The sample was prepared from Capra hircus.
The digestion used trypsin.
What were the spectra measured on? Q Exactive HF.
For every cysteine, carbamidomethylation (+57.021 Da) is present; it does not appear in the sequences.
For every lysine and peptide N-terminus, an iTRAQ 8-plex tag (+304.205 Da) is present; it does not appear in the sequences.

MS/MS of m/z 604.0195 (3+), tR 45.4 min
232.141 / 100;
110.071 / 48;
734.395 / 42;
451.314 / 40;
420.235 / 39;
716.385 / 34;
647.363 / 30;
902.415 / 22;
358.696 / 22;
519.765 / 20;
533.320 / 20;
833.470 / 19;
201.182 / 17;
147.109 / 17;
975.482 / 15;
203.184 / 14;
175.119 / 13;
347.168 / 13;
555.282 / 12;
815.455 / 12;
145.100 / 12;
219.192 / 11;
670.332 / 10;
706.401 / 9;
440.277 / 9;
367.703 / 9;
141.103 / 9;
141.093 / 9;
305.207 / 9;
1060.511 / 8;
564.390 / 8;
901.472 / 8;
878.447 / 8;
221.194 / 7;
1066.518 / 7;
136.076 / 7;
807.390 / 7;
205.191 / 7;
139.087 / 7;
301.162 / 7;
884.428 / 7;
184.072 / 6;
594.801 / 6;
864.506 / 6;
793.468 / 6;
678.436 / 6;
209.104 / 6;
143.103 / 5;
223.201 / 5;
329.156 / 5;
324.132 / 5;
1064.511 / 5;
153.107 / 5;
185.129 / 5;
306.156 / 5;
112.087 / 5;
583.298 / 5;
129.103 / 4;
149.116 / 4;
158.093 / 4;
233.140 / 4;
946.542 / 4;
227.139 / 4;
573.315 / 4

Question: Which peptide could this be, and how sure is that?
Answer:
1. DLNSVLADNLK, near certain

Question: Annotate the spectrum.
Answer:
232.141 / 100 ?;
110.071 / 48 ?;
734.395 / 42 b(4);
451.314 / 40 y(1);
420.235 / 39 b(1);
716.385 / 34 b(4)-18;
647.363 / 30 b(3);
902.415 / 22 ?;
358.696 / 22 ?;
519.765 / 20 ?;
533.320 / 20 b(2);
833.470 / 19 b(5);
201.182 / 17 ?;
147.109 / 17 ?;
975.482 / 15 ?;
203.184 / 14 ?;
175.119 / 13 ?;
347.168 / 13 ?;
555.282 / 12 ?;
815.455 / 12 b(5)-18;
145.100 / 12 ?;
219.192 / 11 ?;
670.332 / 10 ?;
706.401 / 9 a(4);
440.277 / 9 ?;
367.703 / 9 ?;
141.103 / 9 ?;
141.093 / 9 ?;
305.207 / 9 ?;
1060.511 / 8 ?;
564.390 / 8 y(2);
901.472 / 8 ?;
878.447 / 8 ?;
221.194 / 7 ?;
1066.518 / 7 ?;
136.076 / 7 ?;
807.390 / 7 ?;
205.191 / 7 ?;
139.087 / 7 ?;
301.162 / 7 ?;
884.428 / 7 ?;
184.072 / 6 ?;
594.801 / 6 ?;
864.506 / 6 y(5);
793.468 / 6 y(4);
678.436 / 6 y(3);
209.104 / 6 ?;
143.103 / 5 ?;
223.201 / 5 ?;
329.156 / 5 ?;
324.132 / 5 ?;
1064.511 / 5 ?;
153.107 / 5 ?;
185.129 / 5 ?;
306.156 / 5 ?;
112.087 / 5 ?;
583.298 / 5 ?;
129.103 / 4 ?;
149.116 / 4 ?;
158.093 / 4 ?;
233.140 / 4 ?;
946.542 / 4 b(6);
227.139 / 4 ?;
573.315 / 4 ?

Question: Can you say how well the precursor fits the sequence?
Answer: Taking 604.0225 as the calculated m/z, the error equals -5.0 ppm.

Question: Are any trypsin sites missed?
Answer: No.

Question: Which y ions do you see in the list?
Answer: y1, y2, y3, y4 and y5.

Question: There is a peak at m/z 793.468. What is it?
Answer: Ion: y(4). m/z: 793.468. Corresponds to the last 4 residues (DNLK), charge 1+.